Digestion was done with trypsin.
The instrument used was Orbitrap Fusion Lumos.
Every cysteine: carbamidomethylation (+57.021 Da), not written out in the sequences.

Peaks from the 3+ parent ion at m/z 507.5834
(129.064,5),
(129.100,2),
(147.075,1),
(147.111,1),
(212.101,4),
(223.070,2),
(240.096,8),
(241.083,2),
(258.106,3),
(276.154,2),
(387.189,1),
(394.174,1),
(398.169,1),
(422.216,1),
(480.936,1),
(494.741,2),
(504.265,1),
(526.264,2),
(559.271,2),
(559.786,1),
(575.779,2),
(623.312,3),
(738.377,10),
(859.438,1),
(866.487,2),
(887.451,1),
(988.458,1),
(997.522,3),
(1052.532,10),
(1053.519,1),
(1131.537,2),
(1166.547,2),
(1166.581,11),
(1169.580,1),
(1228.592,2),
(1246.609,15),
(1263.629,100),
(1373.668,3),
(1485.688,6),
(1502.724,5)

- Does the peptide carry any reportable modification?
  No.

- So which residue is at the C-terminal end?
  It is lysine (K).

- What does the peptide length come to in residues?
  The peptide has 13 residues.

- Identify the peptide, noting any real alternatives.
  EQPNGEKPHVEEK
ID confidence: secure, 99%

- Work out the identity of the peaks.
  1263.629 [y11] | 1246.609 [y11-NH3] | 1166.581 [y10] | 1052.532 [y9] | 738.377 [y6] | 240.096 [b2-H2O] | 212.101 [internal PN] | 258.106 [b2] | 623.312 [y5-H2O] | 1373.668 [y12-H2O] | 241.083 [b2-NH3] | 129.100 [y1-H2O] | 276.154 [y2] | 526.264 [internal PNGEK] | 387.189 [y3-H2O] | 504.265 [y4] | 147.111 [y1]

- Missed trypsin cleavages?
  Zero.